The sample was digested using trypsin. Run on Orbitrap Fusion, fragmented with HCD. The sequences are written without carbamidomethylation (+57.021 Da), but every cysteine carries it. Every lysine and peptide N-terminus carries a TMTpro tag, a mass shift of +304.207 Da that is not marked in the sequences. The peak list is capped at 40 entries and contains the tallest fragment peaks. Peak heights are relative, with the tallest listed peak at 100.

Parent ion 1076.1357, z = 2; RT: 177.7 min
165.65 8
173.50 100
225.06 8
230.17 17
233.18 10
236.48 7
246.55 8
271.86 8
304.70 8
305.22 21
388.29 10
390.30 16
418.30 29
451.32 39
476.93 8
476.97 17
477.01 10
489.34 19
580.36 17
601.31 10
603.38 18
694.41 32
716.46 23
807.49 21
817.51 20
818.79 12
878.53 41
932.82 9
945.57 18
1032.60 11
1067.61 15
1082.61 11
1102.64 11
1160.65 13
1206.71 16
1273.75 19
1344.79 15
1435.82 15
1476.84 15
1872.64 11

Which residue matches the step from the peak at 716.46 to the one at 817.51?
The distance between the peaks is 101.05, which fits the residue mass of threonine (T), 101.05.

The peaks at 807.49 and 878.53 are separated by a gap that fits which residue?
Delta = 71.04; match: alanine (A) (residue mass 71.04).

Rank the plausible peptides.
LANLTQSQIALNEK (99%)

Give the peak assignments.
tag ion	305.22
a1+	390.30
b1+	418.30
y1+	451.32
b2+	489.34
y2+	580.36
b3+	603.38
y3+	694.41
b4+	716.46
y4+	807.49
b5+	817.51
y5+	878.53
b6+	945.57
b7+	1032.60
y7-NH3+	1102.64
b8+	1160.65
y8+	1206.71
b9+	1273.75
b10+	1344.79
y10+	1435.82

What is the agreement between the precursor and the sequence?
The m/z should be 1076.1351 in theory, so the error is +0.6 ppm.